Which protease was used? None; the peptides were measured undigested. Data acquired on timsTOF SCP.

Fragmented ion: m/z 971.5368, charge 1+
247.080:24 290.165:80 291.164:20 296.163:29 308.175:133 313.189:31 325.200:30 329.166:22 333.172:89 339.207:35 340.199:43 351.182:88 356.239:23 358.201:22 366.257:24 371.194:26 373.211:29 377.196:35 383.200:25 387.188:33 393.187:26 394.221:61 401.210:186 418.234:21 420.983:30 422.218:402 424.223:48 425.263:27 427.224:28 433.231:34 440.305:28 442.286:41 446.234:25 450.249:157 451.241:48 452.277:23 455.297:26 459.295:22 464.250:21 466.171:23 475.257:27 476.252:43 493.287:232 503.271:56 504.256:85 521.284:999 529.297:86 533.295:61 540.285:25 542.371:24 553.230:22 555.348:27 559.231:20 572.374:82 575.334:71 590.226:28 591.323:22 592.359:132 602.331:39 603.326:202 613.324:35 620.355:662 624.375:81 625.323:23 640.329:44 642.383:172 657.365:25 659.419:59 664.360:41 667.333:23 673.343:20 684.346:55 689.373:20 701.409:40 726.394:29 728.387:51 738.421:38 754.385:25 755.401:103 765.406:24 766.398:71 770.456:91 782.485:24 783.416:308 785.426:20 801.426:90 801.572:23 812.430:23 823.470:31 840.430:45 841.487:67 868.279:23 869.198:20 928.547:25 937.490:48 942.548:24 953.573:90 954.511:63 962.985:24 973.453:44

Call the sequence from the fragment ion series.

Since the precursor at m/z 971.5368 has charge 1+, its neutral mass is 970.530 Da.

y series, read from the C-terminus, starting from water plus a proton (19.018):
y 451.241: +432.223 = an unassigned stretch
y 664.360: +213.119 = a gap (could be G + R, or N + V, in either order)
y 801.426: +137.066 = H
Beyond the last y ion, up to the whole peptide (MH+): 170.11 = a gap (could be A + V, or G + L/I, in either order)

The b series is read from the N-terminus and starts from a proton (1.007):
b 308.175: +307.168 = an unassigned stretch
b 422.218: +114.043 = N
b 521.284: +99.066 = V
b 620.355: +99.071 = V
b 783.416: +163.061 = Y
b 840.430: +57.014 = G
Last b ion to MH+ minus water: 113.10 = L/I

Sequence with mass gaps: <170.11>HNVVYGL. I and L are not distinguished.

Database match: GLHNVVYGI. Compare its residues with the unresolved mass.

170.11 Da is GL, whose residues add up to 170.106.
Calculated mass 970.524 Da; observed 970.530 Da.

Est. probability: 99%
Ions assigned: b3 308.175; internal-NVV 313.189; internal-HNV 351.182; a4 394.221; b4 422.218; internal-HNVV 450.249; y4 451.241; internal-NVVY 476.252; a5 493.287; b5-H2O 503.271; b5-NH3 504.256; b5 521.284; a6 592.359; b6-H2O 602.331; b6-NH3 603.326; b6 620.355; y6 664.360; b7-H2O 765.406; b7-NH3 766.398; b7 783.416; y7 801.426; b8 840.430; parent-NH3 954.511